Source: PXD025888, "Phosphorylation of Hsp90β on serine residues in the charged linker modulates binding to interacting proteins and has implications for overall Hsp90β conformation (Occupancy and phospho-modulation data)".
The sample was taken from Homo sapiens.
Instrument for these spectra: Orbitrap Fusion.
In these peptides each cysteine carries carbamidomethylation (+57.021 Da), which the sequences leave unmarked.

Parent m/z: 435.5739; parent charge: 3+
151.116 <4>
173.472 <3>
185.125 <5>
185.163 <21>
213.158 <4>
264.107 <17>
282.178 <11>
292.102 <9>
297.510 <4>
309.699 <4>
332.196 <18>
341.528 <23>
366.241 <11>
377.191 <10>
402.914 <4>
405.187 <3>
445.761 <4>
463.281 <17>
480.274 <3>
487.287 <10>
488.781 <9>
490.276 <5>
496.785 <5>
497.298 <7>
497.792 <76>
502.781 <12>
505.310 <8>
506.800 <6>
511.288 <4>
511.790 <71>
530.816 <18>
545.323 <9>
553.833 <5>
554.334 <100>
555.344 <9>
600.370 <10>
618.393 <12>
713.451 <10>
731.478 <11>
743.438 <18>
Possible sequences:
* VLS(ph)GHLLGR(+10)PR(+10): near certain, 99%
Bonds covered: 7 of 10; From protein: Alkyldihydroxyacetonephosphate synthase, peroxisomal (AGPS, O00116); Location: 40-50; Protein's organism: Homo sapiens; Measured neutral mass: 1303.700 Da; Stretches of unproven order: V1-L2, G4-H5, G8-R9
Assigned peaks: {"y1": 185.125, "y2": 282.178, "y4": 505.310, "y5": 618.393, "y5++": 309.699, "y6": 731.478, "y6++": 366.241, "y8++": 463.281, "b2": 213.158, "y9-H3PO4++": 497.792, "y10-H3PO4++": 554.334, "a2": 185.163, "precursor-H3PO4+++": 402.914}